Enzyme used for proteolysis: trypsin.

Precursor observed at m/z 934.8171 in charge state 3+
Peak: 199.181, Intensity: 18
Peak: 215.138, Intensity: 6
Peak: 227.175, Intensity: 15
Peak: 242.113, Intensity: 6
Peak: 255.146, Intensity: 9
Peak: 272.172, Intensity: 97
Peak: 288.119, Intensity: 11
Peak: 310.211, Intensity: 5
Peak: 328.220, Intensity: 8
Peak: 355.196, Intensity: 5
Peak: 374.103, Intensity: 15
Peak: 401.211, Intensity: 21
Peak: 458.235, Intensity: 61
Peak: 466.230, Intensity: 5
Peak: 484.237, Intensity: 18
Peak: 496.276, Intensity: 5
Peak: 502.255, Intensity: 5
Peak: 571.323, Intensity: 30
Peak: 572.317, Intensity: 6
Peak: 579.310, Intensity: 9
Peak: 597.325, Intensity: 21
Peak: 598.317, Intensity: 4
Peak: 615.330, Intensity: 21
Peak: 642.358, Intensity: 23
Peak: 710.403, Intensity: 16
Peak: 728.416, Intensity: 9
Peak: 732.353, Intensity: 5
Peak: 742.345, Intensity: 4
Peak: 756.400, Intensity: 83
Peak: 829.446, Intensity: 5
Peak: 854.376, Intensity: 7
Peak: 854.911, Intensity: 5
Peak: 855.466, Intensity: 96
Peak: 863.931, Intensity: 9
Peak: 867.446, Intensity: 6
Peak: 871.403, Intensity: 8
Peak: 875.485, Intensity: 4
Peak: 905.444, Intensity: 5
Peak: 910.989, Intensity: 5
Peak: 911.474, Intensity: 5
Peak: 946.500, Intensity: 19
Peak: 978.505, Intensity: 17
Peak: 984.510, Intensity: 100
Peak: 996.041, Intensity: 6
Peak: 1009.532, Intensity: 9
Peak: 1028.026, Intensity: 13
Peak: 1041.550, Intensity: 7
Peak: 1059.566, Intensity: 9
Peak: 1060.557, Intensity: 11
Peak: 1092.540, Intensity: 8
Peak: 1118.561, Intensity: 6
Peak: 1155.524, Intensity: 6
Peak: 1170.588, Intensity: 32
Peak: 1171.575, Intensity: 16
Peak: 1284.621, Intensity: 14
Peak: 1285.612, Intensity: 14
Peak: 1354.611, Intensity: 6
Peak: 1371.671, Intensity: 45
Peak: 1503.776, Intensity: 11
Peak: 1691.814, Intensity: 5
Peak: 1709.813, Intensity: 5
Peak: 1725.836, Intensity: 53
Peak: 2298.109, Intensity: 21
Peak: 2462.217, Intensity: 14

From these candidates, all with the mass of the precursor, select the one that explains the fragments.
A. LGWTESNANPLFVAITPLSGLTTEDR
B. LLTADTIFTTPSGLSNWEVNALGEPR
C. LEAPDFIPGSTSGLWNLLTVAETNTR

B. Tally of matched b and y ions: 1 for A, 17 for B and 0 for C.

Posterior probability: 99%
Fragment matches: 199.181 a_2 | 215.138 int(LT) | 227.175 b_2 | 242.113 int(PSG) | 255.146 y_2-NH3 | 272.172 y_2 | 288.119 int(TAD) | 310.211 b_3-H2O | 328.220 b_3 | 355.196 int(PSGL) | 401.211 y_3 | 458.235 y_4 | 496.276 b_5-H2O | 571.323 y_5 | 597.325 b_6-H2O | 615.330 b_6 | 642.358 y_6 | 710.403 b_7-H2O | 728.416 b_7 | 756.400 y_7 | 854.911 y_16-NH3²⁺ | 855.466 y_8 | 875.485 b_8 | 905.444 y_17-NH3²⁺ | 984.510 y_9 | 1059.566 b_10-H2O | 1170.588 y_10 | 1284.621 y_11 | 1371.671 y_12 | 1725.836 y_16